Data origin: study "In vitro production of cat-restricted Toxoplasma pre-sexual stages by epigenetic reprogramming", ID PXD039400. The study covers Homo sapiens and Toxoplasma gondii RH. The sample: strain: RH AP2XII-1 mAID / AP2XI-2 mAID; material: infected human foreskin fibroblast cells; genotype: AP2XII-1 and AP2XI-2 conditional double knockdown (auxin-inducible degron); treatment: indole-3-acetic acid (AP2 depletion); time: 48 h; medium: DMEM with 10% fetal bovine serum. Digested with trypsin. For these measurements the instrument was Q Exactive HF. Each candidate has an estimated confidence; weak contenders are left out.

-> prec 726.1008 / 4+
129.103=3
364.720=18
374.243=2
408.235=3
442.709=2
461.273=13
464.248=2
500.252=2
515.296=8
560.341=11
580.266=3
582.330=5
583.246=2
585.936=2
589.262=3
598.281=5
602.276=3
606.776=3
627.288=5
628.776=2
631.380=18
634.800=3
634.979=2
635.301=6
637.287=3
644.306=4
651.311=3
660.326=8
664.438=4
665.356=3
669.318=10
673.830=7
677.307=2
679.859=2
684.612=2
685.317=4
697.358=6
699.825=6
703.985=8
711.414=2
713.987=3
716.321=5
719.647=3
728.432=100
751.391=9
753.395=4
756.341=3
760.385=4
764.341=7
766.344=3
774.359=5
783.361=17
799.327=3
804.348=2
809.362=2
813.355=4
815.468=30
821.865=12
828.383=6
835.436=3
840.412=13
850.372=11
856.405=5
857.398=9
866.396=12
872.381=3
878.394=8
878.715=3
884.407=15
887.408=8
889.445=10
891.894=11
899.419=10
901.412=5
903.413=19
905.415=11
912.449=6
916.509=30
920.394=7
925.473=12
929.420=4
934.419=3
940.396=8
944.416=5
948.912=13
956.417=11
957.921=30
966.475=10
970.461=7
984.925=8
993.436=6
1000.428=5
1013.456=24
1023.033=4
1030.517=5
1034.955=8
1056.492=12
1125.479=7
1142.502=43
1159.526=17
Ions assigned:
374.243	y(3) +NLK
461.273	y(4) +S
560.341	y(5) +V
631.380	y(6) +A
728.432	y(7) +P
364.720	y(7)^2
815.468	y(8) +S
408.235	y(8)^2
916.509	y(9) +T
598.281	b(5)
669.318	b(6) +A
783.361	b(7) +N
884.407	b(8) +T
442.709	b(8)^2
1013.456	b(9) +E
1142.502	b(10) +E
699.825	b(12)^2 +KQ
764.341	b(13)^2 +E
821.865	b(14)^2 +D
850.372	b(15)^2 +G
929.420	b(17)^2 +TG
957.921	b(18)^2 +G
993.436	b(19)^2 +A
129.103	y(1)-H2O
711.414	y(7)-NH3
580.266	b(5)-H2O
651.311	b(6)-H2O
766.344	b(7)-NH3
866.396	b(8)-H2O
1125.479	b(10)-NH3
627.288	b(11)-NH3^2
813.355	b(14)-NH3^2
891.894	b(16)-H2O^2
920.394	b(17)-H2O^2
948.912	b(18)-H2O^2
984.925	b(19)-NH3^2
1034.955	b(20)-H2O^2
582.330	int PAVSNL
Shortlist:
* KPEENANTEEKQEDGTGGATSPAVSNLK [high]
Calculated mass: 2900.3636 Da | Explained intensity: 59% | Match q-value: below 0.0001 | Protein: Nuclear factor NF4 (BN1205_043690, B9Q033) | Organism: Toxoplasma gondii | Observed mass: 2900.374 Da